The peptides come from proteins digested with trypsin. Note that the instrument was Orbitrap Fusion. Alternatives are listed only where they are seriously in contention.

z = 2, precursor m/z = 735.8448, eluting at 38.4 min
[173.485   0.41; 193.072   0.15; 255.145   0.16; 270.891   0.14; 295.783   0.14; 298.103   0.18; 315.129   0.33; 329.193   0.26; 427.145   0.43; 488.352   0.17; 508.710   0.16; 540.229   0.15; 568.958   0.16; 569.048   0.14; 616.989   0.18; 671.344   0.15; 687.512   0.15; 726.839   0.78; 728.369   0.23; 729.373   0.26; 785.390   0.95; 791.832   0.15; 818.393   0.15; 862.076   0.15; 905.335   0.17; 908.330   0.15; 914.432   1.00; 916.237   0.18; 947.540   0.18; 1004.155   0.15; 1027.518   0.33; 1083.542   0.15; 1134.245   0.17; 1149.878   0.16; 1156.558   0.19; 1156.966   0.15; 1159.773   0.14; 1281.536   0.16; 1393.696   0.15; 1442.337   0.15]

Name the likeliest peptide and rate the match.
QGEELEGGAAAEGPR
Confidence: 99%
Not ruled out: none

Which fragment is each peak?
329.193: y3 | 671.344: y7 | 728.369: y8 | 785.390: y9 | 914.432: y10 | 1027.518: y11 | 1156.558: y12 | 315.129: b3 | 255.145: y2-NH3 | 298.103: b3-NH3 | 427.145: b4-NH3 | 540.229: b5-NH3 | 726.839: prec-H2O++